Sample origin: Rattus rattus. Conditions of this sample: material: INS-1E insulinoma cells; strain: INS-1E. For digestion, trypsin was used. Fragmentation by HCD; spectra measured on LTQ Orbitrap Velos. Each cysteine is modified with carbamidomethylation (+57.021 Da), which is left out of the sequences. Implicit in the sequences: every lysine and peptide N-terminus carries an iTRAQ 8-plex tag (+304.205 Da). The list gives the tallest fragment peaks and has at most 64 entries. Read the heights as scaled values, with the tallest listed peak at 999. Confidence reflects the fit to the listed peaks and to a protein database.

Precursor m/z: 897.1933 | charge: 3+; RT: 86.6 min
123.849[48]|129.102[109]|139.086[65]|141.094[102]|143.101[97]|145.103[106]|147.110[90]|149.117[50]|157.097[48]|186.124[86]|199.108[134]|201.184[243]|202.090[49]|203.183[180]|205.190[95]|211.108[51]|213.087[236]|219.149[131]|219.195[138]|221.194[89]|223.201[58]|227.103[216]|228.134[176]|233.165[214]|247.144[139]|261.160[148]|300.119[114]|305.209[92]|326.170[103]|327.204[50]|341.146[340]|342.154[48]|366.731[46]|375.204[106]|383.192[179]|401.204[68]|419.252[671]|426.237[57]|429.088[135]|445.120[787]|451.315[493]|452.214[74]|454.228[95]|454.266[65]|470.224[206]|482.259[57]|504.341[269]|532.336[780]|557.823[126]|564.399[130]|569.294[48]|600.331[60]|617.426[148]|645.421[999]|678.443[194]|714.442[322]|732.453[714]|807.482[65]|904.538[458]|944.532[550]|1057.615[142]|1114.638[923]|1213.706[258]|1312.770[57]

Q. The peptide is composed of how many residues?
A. It contains 19 residues.

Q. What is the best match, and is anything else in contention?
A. NLISPDLGVVFLNVPENLK
ID confidence: very strong

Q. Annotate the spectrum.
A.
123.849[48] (unassigned)|129.102[109] (internal GV-CO)|139.086[65] (unassigned)|141.094[102] (unassigned)|143.101[97] (unassigned)|145.103[106] (unassigned)|147.110[90] (unassigned)|149.117[50] (unassigned)|157.097[48] (internal GV)|186.124[86] (unassigned)|199.108[134] (internal PE-CO)|201.184[243] (unassigned)|202.090[49] (unassigned)|203.183[180] (unassigned)|205.190[95] (unassigned)|211.108[51] (unassigned)|213.087[236] (internal PD)|219.149[131] (internal VF-CO)|219.195[138] (unassigned)|221.194[89] (unassigned)|223.201[58] (unassigned)|227.103[216] (internal PE)|228.134[176] (internal LN)|233.165[214] (internal FL-CO)|247.144[139] (internal VF)|261.160[148] (internal FL)|300.119[114] (internal SPD)|305.209[92] (tag ion)|326.170[103] (internal PDL)|327.204[50] (internal LNV)|341.146[340] (internal PEN)|342.154[48] (internal PEN M+1)|366.731[46] (unassigned)|375.204[106] (internal FLN)|383.192[179] (internal PDLG)|401.204[68] (unassigned)|419.252[671] (b1+)|426.237[57] (unassigned)|429.088[135] (unassigned)|445.120[787] (unassigned)|451.315[493] (y1+)|452.214[74] (unassigned)|454.228[95] (internal PENL)|454.266[65] (unassigned)|470.224[206] (unassigned)|482.259[57] (internal PDLGV)|504.341[269] (a2+)|532.336[780] (b2+)|557.823[126] (unassigned)|564.399[130] (y2+)|569.294[48] (unassigned)|600.331[60] (unassigned)|617.426[148] (a3+)|645.421[999] (b3+)|678.443[194] (y3+)|714.442[322] (b4-H2O+)|732.453[714] (b4+)|807.482[65] (y4+)|904.538[458] (y5+)|944.532[550] (b6+)|1057.615[142] (b7+)|1114.638[923] (b8+)|1213.706[258] (b9+)|1312.770[57] (b10+)

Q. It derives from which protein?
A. Microtubule-associated protein 1B (Map1b, P15205, Rattus norvegicus), residues 348 to 366.

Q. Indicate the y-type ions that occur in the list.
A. y1, y2, y3, y4 and y5.

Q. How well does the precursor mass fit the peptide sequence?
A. Using the theoretical m/z of 897.1965, one obtains an error of -3.5 ppm.

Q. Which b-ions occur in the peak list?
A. b1, b2, b3, b4, b6, b7, b8, b9 and b10.